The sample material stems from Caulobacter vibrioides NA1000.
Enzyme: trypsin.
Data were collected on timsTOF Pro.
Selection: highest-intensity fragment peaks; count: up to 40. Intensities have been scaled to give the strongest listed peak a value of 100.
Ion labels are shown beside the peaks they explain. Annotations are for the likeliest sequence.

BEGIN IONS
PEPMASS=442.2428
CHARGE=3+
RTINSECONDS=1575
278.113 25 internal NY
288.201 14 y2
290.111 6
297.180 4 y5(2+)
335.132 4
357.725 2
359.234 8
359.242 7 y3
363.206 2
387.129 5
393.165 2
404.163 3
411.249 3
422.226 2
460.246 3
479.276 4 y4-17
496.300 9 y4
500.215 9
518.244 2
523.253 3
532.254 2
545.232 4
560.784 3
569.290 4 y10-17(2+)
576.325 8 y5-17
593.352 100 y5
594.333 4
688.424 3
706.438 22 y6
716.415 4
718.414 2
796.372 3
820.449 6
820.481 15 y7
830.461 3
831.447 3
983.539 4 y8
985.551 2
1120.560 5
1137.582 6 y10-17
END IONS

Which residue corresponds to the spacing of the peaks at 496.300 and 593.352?
gap=97.052; residue=proline (P); residue mass=97.053

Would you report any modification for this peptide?
No.

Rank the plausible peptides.
AVGNYNLPHAIR, probability 99%

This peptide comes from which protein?
Histidinol-phosphate aminotransferase 1 (hisC1, Q9A671), residues 326 to 337.